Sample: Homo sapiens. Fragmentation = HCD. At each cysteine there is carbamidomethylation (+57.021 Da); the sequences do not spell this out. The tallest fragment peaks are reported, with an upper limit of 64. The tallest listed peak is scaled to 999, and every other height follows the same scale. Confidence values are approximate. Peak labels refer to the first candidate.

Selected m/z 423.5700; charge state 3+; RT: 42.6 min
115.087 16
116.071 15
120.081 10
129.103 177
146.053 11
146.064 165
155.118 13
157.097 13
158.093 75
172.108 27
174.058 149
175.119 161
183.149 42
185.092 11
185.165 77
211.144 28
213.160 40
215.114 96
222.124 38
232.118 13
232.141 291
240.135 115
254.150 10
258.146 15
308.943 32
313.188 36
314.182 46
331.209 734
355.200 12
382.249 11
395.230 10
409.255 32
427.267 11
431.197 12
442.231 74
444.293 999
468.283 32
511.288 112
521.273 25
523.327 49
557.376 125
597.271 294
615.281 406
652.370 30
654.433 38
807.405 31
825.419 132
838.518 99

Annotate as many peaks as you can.
  444.293 y4
  331.209 y3
  615.281 b5
  597.271 b5-H2O
  232.141 y2
  129.103 internal VG-CO
  146.064 a1
  175.119 y1
  174.058 b1
  825.419 b7
  557.376 y5
  240.135 internal EK-H2O
  838.518 y8
  215.114 y2-NH3
  185.165 internal LV-CO
  158.093 y1-NH3
  442.231 internal EKPS
  314.182 y3-NH3
  183.149 internal PL-CO
  213.160 internal LV
  654.433 y6
  313.188 internal KPS
  807.405 b7-H2O
  211.144 internal PL
  258.146 internal EK
  157.097 internal VG
  355.200 internal EKP
  431.197 b3
  427.267 y4-NH3
  185.092 internal PS
  395.230 internal PSPL

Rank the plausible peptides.
* [Acetyl]-MEKPSPLLVGR (probable)

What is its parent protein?
Ras GTPase-activating protein-binding protein 1 (G3BP1, Q13283), residues 3 to 13 (shared; other genes: 1).

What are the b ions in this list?
b1, b3, b5 and b7.

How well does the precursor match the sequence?
Calculated m/z 423.5726 implies an error of -6.0 ppm.